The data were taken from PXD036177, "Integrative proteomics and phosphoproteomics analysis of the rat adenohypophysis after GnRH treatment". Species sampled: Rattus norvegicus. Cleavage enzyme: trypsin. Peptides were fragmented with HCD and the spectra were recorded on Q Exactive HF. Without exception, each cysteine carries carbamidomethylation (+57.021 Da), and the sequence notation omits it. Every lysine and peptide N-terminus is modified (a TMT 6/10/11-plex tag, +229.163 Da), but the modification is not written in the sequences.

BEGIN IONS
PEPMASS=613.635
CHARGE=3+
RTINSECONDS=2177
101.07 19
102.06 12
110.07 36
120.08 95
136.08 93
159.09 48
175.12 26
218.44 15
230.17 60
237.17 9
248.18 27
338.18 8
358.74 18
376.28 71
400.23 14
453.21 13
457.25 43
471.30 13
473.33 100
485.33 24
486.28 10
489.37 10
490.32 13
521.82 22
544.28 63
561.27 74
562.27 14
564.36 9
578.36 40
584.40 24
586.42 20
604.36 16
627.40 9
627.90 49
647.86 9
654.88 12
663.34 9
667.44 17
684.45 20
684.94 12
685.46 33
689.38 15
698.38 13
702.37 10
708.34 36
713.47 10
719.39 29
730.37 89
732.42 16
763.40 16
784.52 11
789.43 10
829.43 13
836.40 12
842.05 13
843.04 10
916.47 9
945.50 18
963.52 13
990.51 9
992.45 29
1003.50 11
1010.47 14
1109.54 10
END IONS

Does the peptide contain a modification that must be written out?
None to report.

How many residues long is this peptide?
15 residues in total.

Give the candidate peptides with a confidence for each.
SEDFQSSVWSGPAGR
Match probability: 99%

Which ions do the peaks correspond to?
{"101.07": "imm Q", "102.06": "imm E", "120.08": "imm F", "159.09": "imm W", "175.12": "y(1)", "230.17": "cleaved tag", "400.23": "y(4)", "457.25": "y(5)", "544.28": "y(6)", "561.27": "b(3)", "708.34": "b(4)", "730.37": "y(7)", "829.43": "y(8)", "836.40": "b(5)", "916.47": "y(9)", "992.45": "b(7)-H2O", "1003.50": "y(10)", "1010.47": "b(7)", "1109.54": "b(8)"}

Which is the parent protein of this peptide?
Elongation factor-like GTPase 1 (Efl1, A6JCK4), residues 840 to 854.

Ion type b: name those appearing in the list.
b3, b4, b5, b7 and b8.

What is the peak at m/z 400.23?
At m/z 400.23: y(4), corresponding to the last 4 residues (PAGR), charge 1+.